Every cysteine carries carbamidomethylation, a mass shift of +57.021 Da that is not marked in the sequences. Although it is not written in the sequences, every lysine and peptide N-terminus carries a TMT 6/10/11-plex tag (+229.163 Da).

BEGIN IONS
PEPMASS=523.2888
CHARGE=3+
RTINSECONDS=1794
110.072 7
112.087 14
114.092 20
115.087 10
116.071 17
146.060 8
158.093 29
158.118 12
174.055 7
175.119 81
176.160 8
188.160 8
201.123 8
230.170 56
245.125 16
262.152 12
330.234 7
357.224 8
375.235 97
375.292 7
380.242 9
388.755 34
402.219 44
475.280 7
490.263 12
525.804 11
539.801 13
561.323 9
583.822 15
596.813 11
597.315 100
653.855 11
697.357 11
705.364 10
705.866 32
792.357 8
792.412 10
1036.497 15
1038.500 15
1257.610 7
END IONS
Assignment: GDKW[Trp->Kynurenin]EDLSR [90%]
Backbone bonds with an ion: 7 of 8
Source protein: Translation initiation factor eIF2B subunit gamma (Eif2b3, B1AUN2)
Location: 287-295
Species: Mus musculus
Neutral mass: 1566.845 Da
Marked peaks: 175.119: y(1), 262.152: y(2), 375.235: y(3), 490.263: y(4), 583.822: y(7)^2, 402.219: b(2), 380.242: b(3)^2, 475.280: b(4)^2, 539.801: b(5)^2, 597.315: b(6)^2, 653.855: b(7)^2, 158.093: y(1)-NH3, 245.125: y(2)-NH3, 357.224: y(3)-H2O, 792.357: y(6)-NH3, 201.123: internal-LS, 792.412: internal-DKW[Trp->Kynurenin]E, 112.087: immonium R-NH3, 230.170: intact tag

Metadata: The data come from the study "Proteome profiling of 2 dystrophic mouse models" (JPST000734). Organism(s): Mus musculus. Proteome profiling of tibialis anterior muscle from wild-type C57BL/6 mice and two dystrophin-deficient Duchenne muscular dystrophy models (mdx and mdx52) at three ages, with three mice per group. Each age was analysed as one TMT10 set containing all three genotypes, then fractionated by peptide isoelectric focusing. Sample details: strain: C57BL/6 background; material: tibialis anterior muscle; health: mixed: healthy and Duchenne muscular dystrophy models; time: 16 weeks of age; multiplexed genotypes: wild type, mdx, mdx52 (3 mice each); fraction: IEF fraction 47. The peptides result from digestion with trypsin. Spectra were acquired by HCD fragmentation; the instrument was Q Exactive.